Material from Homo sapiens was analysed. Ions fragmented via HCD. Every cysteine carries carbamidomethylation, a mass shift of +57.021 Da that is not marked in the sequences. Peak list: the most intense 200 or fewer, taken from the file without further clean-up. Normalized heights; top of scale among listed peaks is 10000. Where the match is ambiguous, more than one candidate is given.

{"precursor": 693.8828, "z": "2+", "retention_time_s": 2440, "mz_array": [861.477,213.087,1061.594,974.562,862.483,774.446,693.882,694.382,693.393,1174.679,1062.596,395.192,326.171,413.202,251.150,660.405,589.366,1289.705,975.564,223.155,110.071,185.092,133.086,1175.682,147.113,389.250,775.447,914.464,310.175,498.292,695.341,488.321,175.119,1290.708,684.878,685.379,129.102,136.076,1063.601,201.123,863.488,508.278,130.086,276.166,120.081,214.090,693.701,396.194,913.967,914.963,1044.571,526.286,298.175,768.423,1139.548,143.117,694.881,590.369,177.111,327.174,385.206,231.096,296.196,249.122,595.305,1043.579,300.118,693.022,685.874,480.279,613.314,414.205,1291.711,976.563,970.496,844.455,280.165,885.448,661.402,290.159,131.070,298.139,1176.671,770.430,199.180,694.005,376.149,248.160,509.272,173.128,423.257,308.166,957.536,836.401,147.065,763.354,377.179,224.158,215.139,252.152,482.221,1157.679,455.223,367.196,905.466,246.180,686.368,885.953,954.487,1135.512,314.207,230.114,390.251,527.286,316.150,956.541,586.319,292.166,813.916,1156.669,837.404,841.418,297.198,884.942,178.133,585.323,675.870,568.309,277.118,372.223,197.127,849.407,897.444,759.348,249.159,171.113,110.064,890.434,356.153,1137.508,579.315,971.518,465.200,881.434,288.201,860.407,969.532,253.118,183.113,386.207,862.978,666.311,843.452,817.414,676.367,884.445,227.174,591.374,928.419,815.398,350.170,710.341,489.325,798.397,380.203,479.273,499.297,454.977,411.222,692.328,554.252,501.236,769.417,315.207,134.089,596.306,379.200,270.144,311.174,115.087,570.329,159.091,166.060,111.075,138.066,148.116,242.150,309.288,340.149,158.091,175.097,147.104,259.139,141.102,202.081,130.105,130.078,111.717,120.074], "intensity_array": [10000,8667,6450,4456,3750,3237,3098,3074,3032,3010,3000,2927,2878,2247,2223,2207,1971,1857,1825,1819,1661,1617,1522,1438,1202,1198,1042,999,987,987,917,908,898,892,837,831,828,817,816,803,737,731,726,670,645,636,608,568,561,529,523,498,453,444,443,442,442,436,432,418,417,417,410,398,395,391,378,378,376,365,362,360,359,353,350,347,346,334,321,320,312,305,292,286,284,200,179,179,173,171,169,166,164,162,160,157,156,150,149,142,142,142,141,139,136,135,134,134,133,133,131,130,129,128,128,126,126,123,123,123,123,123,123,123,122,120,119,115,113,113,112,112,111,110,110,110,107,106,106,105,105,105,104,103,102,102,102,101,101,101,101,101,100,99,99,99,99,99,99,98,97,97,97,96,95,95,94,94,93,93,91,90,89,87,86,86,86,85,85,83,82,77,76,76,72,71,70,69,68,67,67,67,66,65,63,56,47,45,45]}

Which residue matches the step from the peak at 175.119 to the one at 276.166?
They sit 101.047 apart, and that matches threonine (T) (residue mass 101.048).

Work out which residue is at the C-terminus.
R (arginine).

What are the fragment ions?
175.119 y1 +R | 276.166 y2 +T | 389.250 y3 +L | 488.321 y4 +V | 589.366 y5 +T | 660.405 y6 +A | 774.446 y7 +N | 861.477 y8 +S | 974.562 y9 +L | 1061.594 y10 +S | 1174.679 y11 +L | 1289.705 y12 +D | 213.087 b2 +PD | 326.171 b3 +L | 413.202 b4 +S | 526.286 b5 +L | 613.314 b6 +S | 798.397 b8 +NA | 158.091 y1-NH3 | 259.139 y2-NH3 | 372.223 y3-NH3 | 844.455 y8-NH3 | 957.536 y9-NH3 | 479.273 y9-NH3^2 | 1043.579 y10-H2O | 1044.571 y10-NH3 | 1156.669 y11-H2O | 395.192 b4-H2O | 508.278 b5-H2O | 595.305 b6-H2O | 710.341 b7-NH3 | 881.434 b9-H2O | 185.092 a2 | 298.175 a3 | 385.206 a4 | 498.292 a5 | 585.323 a6 | 684.878 precursor-H2O^2 | 693.882 precursor^2 | 173.128 int. LS-CO | 183.113 int. LS-H2O | 197.127 int. LT-H2O | 201.123 int. LS | 202.081 int. SN | 215.139 int. LT | 296.196 int. LSL-H2O | 298.139 int. DLS-H2O | 314.207 int. LSL | 316.150 int. DLS | 214.090 b2 M+1 | 297.198 int. LSL-H2O M+1 | 327.174 b3 M+1 | 386.207 a4 M+1 | 390.251 y3 M+1 | 396.194 b4-H2O M+1 | 414.205 b4 M+1 | 489.325 y4 M+1 | 499.297 a5 M+1 | 527.286 b5 M+1 | 590.369 y5 M+1 | 591.374 y5 M+2 | 596.306 b6-H2O M+1 | 685.379 precursor-H2O^2 M+1 | 694.382 precursor^2 M+1 | 694.881 precursor^2 M+2 | 775.447 y7 M+1 | 862.483 y8 M+1 | 863.488 y8 M+2 | 975.564 y9 M+1 | 976.563 y9 M+2 | 1062.596 y10 M+1 | 1063.601 y10 M+2 | 1157.679 y11-H2O M+1 | 1175.682 y11 M+1 | 1290.708 y12 M+1 | 1291.711 y12 M+2

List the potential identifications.
#1 PDLSLSNATVLTR: 0.99